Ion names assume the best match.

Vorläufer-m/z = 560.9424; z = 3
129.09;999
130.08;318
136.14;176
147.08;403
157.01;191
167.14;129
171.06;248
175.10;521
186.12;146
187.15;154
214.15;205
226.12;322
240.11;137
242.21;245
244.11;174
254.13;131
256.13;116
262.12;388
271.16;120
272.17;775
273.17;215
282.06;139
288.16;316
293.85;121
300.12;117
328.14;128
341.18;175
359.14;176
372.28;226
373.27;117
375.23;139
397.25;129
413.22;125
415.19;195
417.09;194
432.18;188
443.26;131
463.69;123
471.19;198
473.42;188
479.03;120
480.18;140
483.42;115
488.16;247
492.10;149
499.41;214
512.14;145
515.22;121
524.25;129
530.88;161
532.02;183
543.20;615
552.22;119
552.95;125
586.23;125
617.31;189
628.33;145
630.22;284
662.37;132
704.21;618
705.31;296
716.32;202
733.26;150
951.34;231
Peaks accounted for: y_1+ = 175.10; y_4+ = 488.16; y_5+ = 617.31; y_6+ = 704.21; y_8++ = 473.42; y_9++ = 530.88; y_1-H2O+ = 157.01; y_4-NH3+ = 471.19; b_2-H2O+ = 240.11; y_3-H2O+ or b_3-H2O+ = 341.18; y_3+ or b_3+ = 359.14; y_6+ isotope = 705.31
Call: EKTM[+15.9949]DDLKSEELAR 99%
Elemental formula: C68H117N19O28S; Precursor mass error: +1.0 ppm; Intensity explained: 22%; Bond coverage: 6 of 13; Species: Mus musculus; Observed mass: 1679.805 Da; Order not fixed by the main ion series: E1-D5, L7-K8, E11-A13

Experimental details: The specimen is from Mus musculus. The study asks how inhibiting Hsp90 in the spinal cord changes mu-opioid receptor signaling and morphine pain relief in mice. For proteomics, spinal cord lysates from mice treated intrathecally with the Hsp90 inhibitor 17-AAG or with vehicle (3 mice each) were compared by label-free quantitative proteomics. Sample details: material: spinal cord lysate; extract: SDS-PAGE gel slice, in-gel trypsin digest. Acquired on Orbitrap Fusion Lumos. Fragment tolerance: 0.5 m/z.